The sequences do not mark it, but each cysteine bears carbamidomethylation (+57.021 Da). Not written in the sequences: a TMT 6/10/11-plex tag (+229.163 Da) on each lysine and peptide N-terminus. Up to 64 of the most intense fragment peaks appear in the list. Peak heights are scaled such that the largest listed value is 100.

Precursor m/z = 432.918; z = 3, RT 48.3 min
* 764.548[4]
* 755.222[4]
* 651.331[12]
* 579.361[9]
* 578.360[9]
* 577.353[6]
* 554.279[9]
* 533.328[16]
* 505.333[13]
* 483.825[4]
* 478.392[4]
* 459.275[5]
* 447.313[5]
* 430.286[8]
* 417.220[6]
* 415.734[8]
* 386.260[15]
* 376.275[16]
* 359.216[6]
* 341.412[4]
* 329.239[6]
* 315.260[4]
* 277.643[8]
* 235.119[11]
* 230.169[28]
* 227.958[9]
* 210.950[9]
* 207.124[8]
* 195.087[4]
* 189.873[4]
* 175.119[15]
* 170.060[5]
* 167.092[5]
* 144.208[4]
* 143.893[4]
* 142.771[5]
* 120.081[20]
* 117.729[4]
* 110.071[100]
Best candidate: VGFIPHNQR
Reliability: high, 99%
PTMs: only the fixed ones
Molecular formula: C56[13C]4H94N17[15N]O14
Backbone bonds with an ion: 7 of 8
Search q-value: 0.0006
Source protein: Large ribosomal subunit protein uL1m (mRpL1, Q9VHT5)
Position in protein: 53-61
Observed mass: 1295.732 Da
Explained peaks:
* 764.548[4] (unassigned)
* 755.222[4] (unassigned)
* 651.331[12] (y5+)
* 579.361[9] (unassigned)
* 578.360[9] (unassigned)
* 577.353[6] (unassigned)
* 554.279[9] (y4+)
* 533.328[16] (b3+)
* 505.333[13] (a3+)
* 483.825[4] (unassigned)
* 478.392[4] (unassigned)
* 459.275[5] (unassigned)
* 447.313[5] (unassigned)
* 430.286[8] (unassigned)
* 417.220[6] (y3+)
* 415.734[8] (unassigned)
* 386.260[15] (b2+)
* 376.275[16] (unassigned)
* 359.216[6] (unassigned)
* 341.412[4] (unassigned)
* 329.239[6] (b1+)
* 315.260[4] (unassigned)
* 277.643[8] (y4++)
* 235.119[11] (int(PH))
* 230.169[28] (whole tag)
* 227.958[9] (unassigned)
* 210.950[9] (unassigned)
* 207.124[8] (int(PH-CO))
* 195.087[4] (unassigned)
* 189.873[4] (unassigned)
* 175.119[15] (y1+)
* 170.060[5] (unassigned)
* 167.092[5] (unassigned)
* 144.208[4] (unassigned)
* 143.893[4] (unassigned)
* 142.771[5] (unassigned)
* 120.081[20] (F immonium)
* 117.729[4] (unassigned)
* 110.071[100] (H immonium)

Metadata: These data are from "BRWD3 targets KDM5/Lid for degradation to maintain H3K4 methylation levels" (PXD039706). The sample was prepared from Drosophila melanogaster. Recorded for this sample: material: embryos; time: 18-24 h after egg laying; extract: anti-HA immunoprecipitation; mixed conditions: BRWD3-HA IP and Oregon-R control IP, 3 replicates each. Cleavage enzyme: trypsin. For these measurements the instrument was Orbitrap Fusion and fragmentation was done by HCD.